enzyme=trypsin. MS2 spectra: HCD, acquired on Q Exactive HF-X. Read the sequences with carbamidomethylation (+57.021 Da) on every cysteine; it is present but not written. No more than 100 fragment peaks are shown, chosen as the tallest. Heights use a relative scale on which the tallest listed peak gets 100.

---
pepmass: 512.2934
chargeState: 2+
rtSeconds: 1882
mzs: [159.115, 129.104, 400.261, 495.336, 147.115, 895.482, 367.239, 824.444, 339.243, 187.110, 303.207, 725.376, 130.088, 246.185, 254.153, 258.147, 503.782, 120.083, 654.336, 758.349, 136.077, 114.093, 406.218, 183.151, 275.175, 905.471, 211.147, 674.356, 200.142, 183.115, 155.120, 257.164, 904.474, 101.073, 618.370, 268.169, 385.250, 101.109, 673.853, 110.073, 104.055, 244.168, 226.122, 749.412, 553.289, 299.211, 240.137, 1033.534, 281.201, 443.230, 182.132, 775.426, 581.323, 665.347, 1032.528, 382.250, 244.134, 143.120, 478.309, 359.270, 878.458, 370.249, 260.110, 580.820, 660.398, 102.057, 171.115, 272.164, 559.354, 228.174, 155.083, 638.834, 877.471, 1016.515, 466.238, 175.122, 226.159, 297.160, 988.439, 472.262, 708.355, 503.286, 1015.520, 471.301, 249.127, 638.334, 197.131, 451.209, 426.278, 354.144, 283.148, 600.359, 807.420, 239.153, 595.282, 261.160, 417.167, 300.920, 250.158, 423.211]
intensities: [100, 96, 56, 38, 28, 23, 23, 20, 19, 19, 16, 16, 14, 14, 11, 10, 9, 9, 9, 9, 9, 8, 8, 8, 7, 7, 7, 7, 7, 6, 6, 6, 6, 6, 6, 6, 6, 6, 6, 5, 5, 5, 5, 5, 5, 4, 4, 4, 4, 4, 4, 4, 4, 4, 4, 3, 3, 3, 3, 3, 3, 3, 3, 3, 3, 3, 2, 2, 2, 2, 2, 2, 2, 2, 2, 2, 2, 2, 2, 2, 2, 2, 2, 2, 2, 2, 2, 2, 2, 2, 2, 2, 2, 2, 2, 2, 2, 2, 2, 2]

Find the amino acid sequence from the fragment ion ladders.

With a charge of 2+, the precursor at m/z 512.2934 amounts to 1022.572 Da as a neutral molecule.

In the y series, reading runs from the C-terminus and begins at water plus a proton (19.018):
y1 147.115: +128.097 = K
y2 275.175: +128.060 = Q
y3 406.218: +131.043 = M
y4 553.289: +147.071 = F
y5 654.336: +101.047 = T
y6 725.376: +71.040 = A
y7 824.444: +99.068 = V
y8 895.482: +71.038 = A
Final y -> MH+: 128.10 = K

The b ladder begins at 1.007 (a proton) and is read from the N-terminus:
b2 200.142: +199.135 = a gap consistent with A + K
b3 299.211: +99.069 = V
b4 370.249: +71.038 = A
b5 471.301: +101.052 = T
b6 618.370: +147.069 = F
b7 749.412: +131.042 = M
b8 877.471: +128.059 = Q
Taking water and the last b ion from MH+ leaves 128.10 = K

The peptide comes out as KAVATFMQK, calculated mass 1022.558 Da.

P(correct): 0.99
Fragment annotation:
101.07: immonium Q
101.11: a_1
104.06: immonium M
120.08: immonium F
129.10: y_1-H2O
130.09: y_1-NH3
147.12: y_1
182.13: b_2-H2O
183.12: b_2-NH3
200.14: b_2
254.15: int VAT-H2O
257.16: y_2-H2O
258.15: y_2-NH3
272.16: int VAT
275.18: y_2
281.20: b_3-H2O
299.21: b_3
370.25: b_4
406.22: y_3
451.21: int ATFM
471.30: b_5
503.29: prec-H2O++
503.78: prec-NH3++
553.29: y_4
600.36: b_6-H2O
618.37: b_6
654.34: y_5
708.36: y_6-NH3
725.38: y_6
749.41: b_7
807.42: y_7-NH3
824.44: y_7
877.47: b_8
878.46: y_8-NH3
895.48: y_8
Apparently also in the isolation window: SVADKQEDTAEIVK, charge 3, m/z 511.61; its peaks: b_2 187.11, y_2 246.19, y_3 359.27, y_5 559.35, y_6 660.40, y_7 775.43, y_8 904.47